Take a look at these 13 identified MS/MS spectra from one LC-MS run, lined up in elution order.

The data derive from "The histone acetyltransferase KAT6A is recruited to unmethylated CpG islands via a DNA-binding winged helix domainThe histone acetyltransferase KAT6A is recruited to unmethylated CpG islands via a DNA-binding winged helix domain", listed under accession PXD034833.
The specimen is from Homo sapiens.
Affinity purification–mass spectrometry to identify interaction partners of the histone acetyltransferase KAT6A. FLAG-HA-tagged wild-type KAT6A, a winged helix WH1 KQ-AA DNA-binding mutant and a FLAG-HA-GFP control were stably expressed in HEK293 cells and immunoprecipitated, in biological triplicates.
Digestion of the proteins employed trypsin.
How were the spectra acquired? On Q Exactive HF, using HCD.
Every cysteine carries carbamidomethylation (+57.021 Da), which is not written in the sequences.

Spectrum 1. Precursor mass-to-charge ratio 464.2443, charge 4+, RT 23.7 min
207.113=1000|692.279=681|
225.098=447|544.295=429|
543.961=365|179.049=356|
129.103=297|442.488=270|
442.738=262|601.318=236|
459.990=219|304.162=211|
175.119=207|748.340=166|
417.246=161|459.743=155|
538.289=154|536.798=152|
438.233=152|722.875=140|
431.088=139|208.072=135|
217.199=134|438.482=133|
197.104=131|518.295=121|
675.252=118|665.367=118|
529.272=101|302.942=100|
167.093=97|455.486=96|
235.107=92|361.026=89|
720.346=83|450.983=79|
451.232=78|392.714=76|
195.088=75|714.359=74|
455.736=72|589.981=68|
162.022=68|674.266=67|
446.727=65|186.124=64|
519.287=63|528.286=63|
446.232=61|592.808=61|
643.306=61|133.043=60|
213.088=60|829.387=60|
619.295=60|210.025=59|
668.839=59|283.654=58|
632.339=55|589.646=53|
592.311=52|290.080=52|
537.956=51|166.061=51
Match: SHGKDKENRGINTLER (prob. 0.99)
Calculated monoisotopic mass: 1852.9504 Da
Backbone bonds with an ion: 11 of 15
Protein: Kinesin-like protein KIF11 (KIF11, P52732)
Order taken from the database: G3-K4, N8-I11
Interpreted peaks: 225.10: b2+ | 544.30: y14+++ iso1 | 543.96: y14+++ | 442.49: y15++++ | 442.74: y15++++ iso1 | 601.32: y10++ | 459.99: p-NH3++++ | 304.16: y2+ | 175.12: y1+ | 417.25: y3+ | 459.74: p-H2O++++ | 536.80: y9++ | 722.88: y12++ | 197.10: a2+ | 518.30: y4+ | 665.37: y11++ | 589.98: y15+++ iso1 | 528.29: y9-NH3++ | 446.23: b12+++ | 592.81: y10-NH3++ | 668.84: b12++ | 632.34: y5+ | 589.65: y15+++ | 592.31: y10-H2O++

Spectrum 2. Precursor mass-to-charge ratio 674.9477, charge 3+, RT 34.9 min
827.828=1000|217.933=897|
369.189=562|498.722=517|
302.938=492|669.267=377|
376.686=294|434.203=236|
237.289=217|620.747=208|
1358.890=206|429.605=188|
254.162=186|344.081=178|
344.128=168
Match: RPDPDSDEDEDYERER (prob. 0.90)
Calculated monoisotopic mass: 2021.8199 Da
Backbone bonds with an ion: 6 of 15
Protein: Splicing factor 45 (RBM17, Q96I25)
Order taken from the database: R1-P2, P4-D7, E8-D9, Y12-R16
Interpreted peaks: 827.83: y13++ | 369.19: b3+ | 498.72: y7++ | 669.27: p-NH3+++ | 376.69: y5++ | 434.20: y6++ | 620.75: y9++ | 254.16: b2+

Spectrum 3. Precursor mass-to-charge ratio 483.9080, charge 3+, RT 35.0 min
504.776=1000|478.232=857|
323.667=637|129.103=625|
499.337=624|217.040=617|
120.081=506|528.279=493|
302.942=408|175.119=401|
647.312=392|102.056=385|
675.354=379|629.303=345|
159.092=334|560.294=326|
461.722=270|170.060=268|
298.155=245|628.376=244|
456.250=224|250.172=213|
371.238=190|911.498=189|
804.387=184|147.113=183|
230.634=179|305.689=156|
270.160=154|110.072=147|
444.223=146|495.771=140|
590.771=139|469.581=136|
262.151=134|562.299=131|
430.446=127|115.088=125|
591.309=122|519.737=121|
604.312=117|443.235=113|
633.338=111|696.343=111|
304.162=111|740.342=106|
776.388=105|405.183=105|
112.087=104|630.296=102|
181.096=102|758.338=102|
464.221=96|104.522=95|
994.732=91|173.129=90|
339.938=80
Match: RLEEFEGERER (prob. 0.99)
Calculated monoisotopic mass: 1448.7008 Da
Backbone bonds with an ion: 8 of 10
Protein: Golgin subfamily A member 3 (GOLGA3, Q08378)
Order taken from the database: G7-E8
Interpreted peaks: 478.23: p-NH3+++ | 323.67: y5++ | 120.08: imm F | 528.28: b4+ | 175.12: y1+ | 647.31: y10++ | 102.06: imm E | 675.35: b5+ | 629.30: y5-NH3+ | 461.72: y7++ | 371.24: a3+ | 804.39: b6+ | 230.63: y3++ | 590.77: y9++ | 443.24: y3-NH3+ | 304.16: y2+ | 112.09: imm R-NH3 | 758.34: y6-NH3+
Probable second peptide in the scan: WKEPPGEEPVRK, charge 3, m/z 484.59; its peaks: 147.11: y1+ | 444.22: b3+ | 499.34: y4+ | 628.38: y5+ | 911.50: y8+

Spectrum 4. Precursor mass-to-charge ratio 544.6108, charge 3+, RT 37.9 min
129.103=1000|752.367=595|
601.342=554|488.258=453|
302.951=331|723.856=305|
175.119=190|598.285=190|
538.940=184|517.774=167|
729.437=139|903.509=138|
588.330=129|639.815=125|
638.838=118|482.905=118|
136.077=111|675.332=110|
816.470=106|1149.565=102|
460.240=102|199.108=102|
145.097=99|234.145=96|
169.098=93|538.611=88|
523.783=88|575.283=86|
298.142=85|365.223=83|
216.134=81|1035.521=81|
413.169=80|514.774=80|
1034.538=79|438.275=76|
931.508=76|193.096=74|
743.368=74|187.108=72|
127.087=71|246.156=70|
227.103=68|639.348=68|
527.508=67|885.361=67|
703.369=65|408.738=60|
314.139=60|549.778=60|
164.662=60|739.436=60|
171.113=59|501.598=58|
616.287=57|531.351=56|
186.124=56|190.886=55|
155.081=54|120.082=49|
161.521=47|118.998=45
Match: KGPAEDMSSKLNQAR (prob. 0.99)
Calculated monoisotopic mass: 1630.8097 Da
Backbone bonds with an ion: 13 of 14
Protein: Cytoskeleton-associated protein 5 (CKAP5, Q14008)
Order taken from the database: N12-Q13
Interpreted peaks: 752.37: y14++ | 601.34: y5+ | 488.26: y4+ | 723.86: y13++ | 175.12: y1+ | 598.29: b6+ | 538.94: p-NH3+++ | 517.77: y9++ | 729.44: y6+ | 903.51: y8+ | 639.82: y11++ | 482.91: y13+++ | 675.33: y12++ | 816.47: y7+ | 1149.57: y10+ | 169.10: b2-NH3+ | 538.61: p-H2O+++ | 575.28: y10++ | 298.14: internal-PAE | 365.22: y6++ | 216.13: internal-SK | 413.17: internal-PAED | 1034.54: y9+ | 743.37: y14-H2O++ | 127.09: internal-GP-CO | 246.16: y2+ | 408.74: y7++ | 186.12: b2+ | 155.08: internal-GP

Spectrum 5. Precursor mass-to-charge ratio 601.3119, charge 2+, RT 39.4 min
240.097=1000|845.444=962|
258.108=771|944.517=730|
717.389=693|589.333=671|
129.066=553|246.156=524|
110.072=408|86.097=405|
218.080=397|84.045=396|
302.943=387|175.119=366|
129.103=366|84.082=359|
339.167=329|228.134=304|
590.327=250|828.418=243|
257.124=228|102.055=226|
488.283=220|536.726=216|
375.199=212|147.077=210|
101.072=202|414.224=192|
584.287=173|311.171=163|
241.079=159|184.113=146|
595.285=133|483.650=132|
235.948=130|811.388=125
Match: QEVVAGDVGTAR (prob. 0.90)
Calculated monoisotopic mass: 1200.6099 Da
Backbone bonds with an ion: 4 of 11
Protein: Xin actin-binding repeat-containing protein 1 (XIRP1, Q702N8)
Order taken from the database: Q1-E2, V4-T10
Interpreted peaks: 240.10: b2-H2O+ | 845.44: y9+ | 258.11: b2+ | 944.52: y10+ | 129.07: internal-AG | 246.16: y2+ | 84.05: imm E-H2O | 175.12: y1+ | 339.17: b3-H2O+ | 228.13: internal-VAG | 828.42: y9-NH3+ | 102.06: imm E | 101.07: a1+ | 414.22: y9-H2O++ | 241.08: b2-NH3+

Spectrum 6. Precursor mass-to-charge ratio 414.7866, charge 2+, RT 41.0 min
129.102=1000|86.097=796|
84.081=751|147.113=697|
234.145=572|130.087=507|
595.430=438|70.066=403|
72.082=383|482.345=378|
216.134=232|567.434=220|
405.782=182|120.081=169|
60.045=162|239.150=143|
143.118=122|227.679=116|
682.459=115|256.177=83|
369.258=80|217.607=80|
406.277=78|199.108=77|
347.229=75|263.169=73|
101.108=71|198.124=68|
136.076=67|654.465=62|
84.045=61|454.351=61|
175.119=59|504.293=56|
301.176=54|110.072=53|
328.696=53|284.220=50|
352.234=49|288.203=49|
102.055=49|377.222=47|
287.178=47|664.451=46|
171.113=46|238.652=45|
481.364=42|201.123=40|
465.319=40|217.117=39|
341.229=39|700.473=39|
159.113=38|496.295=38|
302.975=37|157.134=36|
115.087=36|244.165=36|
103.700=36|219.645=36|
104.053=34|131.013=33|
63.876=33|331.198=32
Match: VRLLLSK (prob. 0.98)
Calculated monoisotopic mass: 827.5593 Da
Backbone bonds with an ion: 5 of 6
Protein: Small ribosomal subunit protein eS6 (RPS6, P62753)
Order taken from the database: V1-R2
Interpreted peaks: 129.10: y1-H2O+ | 86.10: imm L/I | 84.08: imm K-NH3 | 147.11: y1+ | 234.15: y2+ | 130.09: y1-NH3+ | 595.43: b5+ | 72.08: imm V | 482.35: b4+ | 216.13: y2-H2O+ | 567.43: a5+ | 405.78: p-H2O++ | 60.05: imm S | 239.15: b2-NH3+ | 682.46: b6+ | 256.18: b2+ | 369.26: b3+ | 406.28: p-NH3++ | 347.23: y3+ | 101.11: imm K | 654.47: a6+ | 454.35: a4+ | 352.23: b3-NH3+ | 664.45: b6-H2O+ | 201.12: internal-LS | 465.32: b4-NH3+ | 217.12: y2-NH3+

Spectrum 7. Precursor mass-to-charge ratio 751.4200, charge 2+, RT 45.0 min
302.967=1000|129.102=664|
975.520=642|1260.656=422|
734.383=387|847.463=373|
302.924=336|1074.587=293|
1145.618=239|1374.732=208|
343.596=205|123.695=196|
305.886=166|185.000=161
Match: KIDAVQLSNSTVAR (prob. 0.90)
Calculated monoisotopic mass: 1500.8260 Da
Backbone bonds with an ion: 6 of 13
Protein: Zinc finger BED domain-containing protein 5 (ZBED5, Q49AG3)
Order taken from the database: K1-I2, S8-R14
Interpreted peaks: 975.52: y9+ | 1260.66: y12+ | 734.38: y7+ | 847.46: y8+ | 1074.59: y10+ | 1145.62: y11+

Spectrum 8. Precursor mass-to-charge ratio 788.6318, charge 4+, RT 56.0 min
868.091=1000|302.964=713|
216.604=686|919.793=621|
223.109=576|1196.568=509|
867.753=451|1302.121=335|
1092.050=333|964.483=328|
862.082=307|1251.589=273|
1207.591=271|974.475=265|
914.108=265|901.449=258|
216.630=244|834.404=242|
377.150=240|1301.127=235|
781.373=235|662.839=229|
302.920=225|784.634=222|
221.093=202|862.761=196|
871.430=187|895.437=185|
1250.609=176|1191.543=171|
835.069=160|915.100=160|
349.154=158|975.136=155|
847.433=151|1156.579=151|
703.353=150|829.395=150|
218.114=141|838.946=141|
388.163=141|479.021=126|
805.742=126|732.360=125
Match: GSSYGVTSTESYKETLHKTMVTRFNEAQ (prob. 0.90)
Calculated monoisotopic mass: 3150.4928 Da
Backbone bonds with an ion: 9 of 27
Protein: RNA-binding protein 10 (RBM10, P98175)
Order taken from the database: G1-Y4, G5-V6, S8-T9, S11-H17, T19-M20, V21-E26, A27-Q28
Interpreted peaks: 868.09: y22+++ iso1 | 919.79: y24+++ | 1196.57: y10+ | 867.75: y22+++ | 1092.05: y18++ | 964.48: y8+ | 377.15: b4-H2O+ | 1301.13: y22++ | 662.84: y11++ | 1250.61: y21++ | 1156.58: y19++ | 218.11: y2+

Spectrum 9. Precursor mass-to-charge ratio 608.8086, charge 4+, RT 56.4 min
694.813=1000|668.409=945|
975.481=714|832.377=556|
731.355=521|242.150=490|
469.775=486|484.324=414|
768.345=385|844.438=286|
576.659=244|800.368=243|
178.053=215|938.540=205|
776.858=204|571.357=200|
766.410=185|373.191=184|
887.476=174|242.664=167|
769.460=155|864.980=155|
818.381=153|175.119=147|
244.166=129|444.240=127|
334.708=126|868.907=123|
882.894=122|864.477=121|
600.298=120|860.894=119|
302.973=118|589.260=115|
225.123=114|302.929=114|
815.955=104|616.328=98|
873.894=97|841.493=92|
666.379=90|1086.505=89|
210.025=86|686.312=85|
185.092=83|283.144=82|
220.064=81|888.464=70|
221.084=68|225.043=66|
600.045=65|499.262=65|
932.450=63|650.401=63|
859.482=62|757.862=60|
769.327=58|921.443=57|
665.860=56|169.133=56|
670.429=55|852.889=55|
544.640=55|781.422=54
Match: RVNEWDSRTEDFQTPSPVLR (prob. 0.90)
Calculated monoisotopic mass: 2431.1880 Da
Backbone bonds with an ion: 9 of 19
Protein: Centrosome-associated protein 350 (CEP350, Q5VT06)
Order taken from the database: R1-E4, W5-D6, S7-D11, P17-L19
Interpreted peaks: 694.81: b11++ | 668.41: y6+ | 832.38: b13++ | 484.32: y4+ | 768.35: b12++ | 800.37: b6+ | 571.36: y5+ | 242.66: y4++ | 769.46: y7+ | 175.12: y1+ | 334.71: y6++ | 882.89: b14++ | 873.89: b14-H2O++ | 185.09: internal-PS | 499.26: b4+ | 650.40: y6-H2O+

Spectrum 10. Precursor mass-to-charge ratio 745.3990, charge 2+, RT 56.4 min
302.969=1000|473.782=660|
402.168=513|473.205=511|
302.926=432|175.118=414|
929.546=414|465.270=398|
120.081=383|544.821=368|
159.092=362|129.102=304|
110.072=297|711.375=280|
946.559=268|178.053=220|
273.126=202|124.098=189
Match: [Acetyl]-MVEAAPPGPGPLRR (prob. 0.90)
Calculated monoisotopic mass: 1488.7871 Da
Backbone bonds with an ion: 5 of 13
Protein: Calmodulin-regulated spectrin-associated protein 3 (CAMSAP3, Q9P1Y5)
Order taken from the database: M1-V2, P6-R13
Interpreted peaks: 473.78: y9++ | 402.17: b3+ | 473.21: b4+ | 175.12: y1+ | 465.27: y9-NH3++ | 544.82: y11++ | 946.56: y9+ | 273.13: b2+

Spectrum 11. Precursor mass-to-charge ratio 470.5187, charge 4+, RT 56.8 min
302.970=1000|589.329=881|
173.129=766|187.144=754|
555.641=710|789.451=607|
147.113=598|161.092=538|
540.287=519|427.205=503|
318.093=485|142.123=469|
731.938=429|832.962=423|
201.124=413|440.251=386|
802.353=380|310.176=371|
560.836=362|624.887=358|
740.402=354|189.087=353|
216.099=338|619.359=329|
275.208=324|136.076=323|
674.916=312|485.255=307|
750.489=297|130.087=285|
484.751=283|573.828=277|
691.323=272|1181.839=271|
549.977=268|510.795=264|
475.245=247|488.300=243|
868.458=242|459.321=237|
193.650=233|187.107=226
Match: LTSDDVKEQIYKLAKK (prob. 0.99)
Calculated monoisotopic mass: 1878.0462 Da
Backbone bonds with an ion: 10 of 15
Protein: Small ribosomal subunit protein uS15 (RPS13, P62277)
Order taken from the database: D5-V6, E8-I10, Y11-K12, L13-A14
Interpreted peaks: 589.33: y15+++ | 187.14: a2+ | 555.64: y14+++ | 789.45: y13++ | 147.11: y1+ | 318.09: internal-SDD | 731.94: y12++ | 832.96: y14++ | 560.84: y9++ | 624.89: y10++ | 275.21: y2+ | 136.08: imm Y | 750.49: y6+ | 130.09: y1-NH3+ | 488.30: y12+++ | 459.32: y4+

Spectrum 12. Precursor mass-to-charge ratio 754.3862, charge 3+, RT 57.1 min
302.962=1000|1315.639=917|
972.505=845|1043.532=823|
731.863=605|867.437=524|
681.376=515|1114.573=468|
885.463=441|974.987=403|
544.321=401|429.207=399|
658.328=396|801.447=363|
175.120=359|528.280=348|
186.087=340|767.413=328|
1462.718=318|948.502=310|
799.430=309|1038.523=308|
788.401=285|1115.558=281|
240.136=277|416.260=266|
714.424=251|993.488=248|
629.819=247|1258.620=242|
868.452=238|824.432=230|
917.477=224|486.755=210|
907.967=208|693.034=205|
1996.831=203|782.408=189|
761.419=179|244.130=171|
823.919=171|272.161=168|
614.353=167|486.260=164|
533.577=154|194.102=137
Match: GQKDVSALFGGSAASGFHQQLR (prob. 0.99)
Calculated monoisotopic mass: 2260.1349 Da
Backbone bonds with an ion: 16 of 21
Protein: Histone acetyltransferase KAT6A (KAT6A, Q92794)
Order taken from the database: G1-Q2, K3-D4, G11-S12, G16-F17, Q20-L21
Interpreted peaks: 1315.64: y13+ | 972.51: y8+ | 1043.53: y9+ | 731.86: y14++ | 867.44: y17++ | 681.38: y5+ | 1114.57: y10+ | 885.46: y7+ | 544.32: y4+ | 429.21: b4+ | 658.33: y13++ | 175.12: y1+ | 528.28: b5+ | 186.09: b2+ | 1462.72: y14+ | 799.43: b8+ | 1038.52: y20++ | 788.40: y15++ | 416.26: y3+ | 629.82: y12++ | 1258.62: y12+ | 868.45: y7-NH3+ | 486.76: y8++ | 907.97: y18-H2O++ | 782.41: b8-NH3+ | 244.13: internal-KD | 823.92: y16++ | 272.16: internal-SAL

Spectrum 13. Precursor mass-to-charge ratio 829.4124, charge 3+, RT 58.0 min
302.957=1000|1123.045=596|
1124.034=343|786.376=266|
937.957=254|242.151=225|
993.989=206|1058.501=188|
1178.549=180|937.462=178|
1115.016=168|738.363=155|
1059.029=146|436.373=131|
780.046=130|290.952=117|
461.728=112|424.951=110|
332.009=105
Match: IQEELSALRAEHQQDSEDLFK (prob. 0.90)
Calculated monoisotopic mass: 2485.2085 Da
Backbone bonds with an ion: 5 of 20
Protein: SUN domain-containing protein 2 (SUN2, Q9UH99)
Order taken from the database: I1-Q2, S6-D15, S16-K21
Interpreted peaks: 1123.05: y19++ | 937.96: y16++ iso1 | 242.15: b2+ | 993.99: y17++ | 1058.50: y18++ | 1178.55: y20-NH3++ | 937.46: y16++ | 738.36: y6+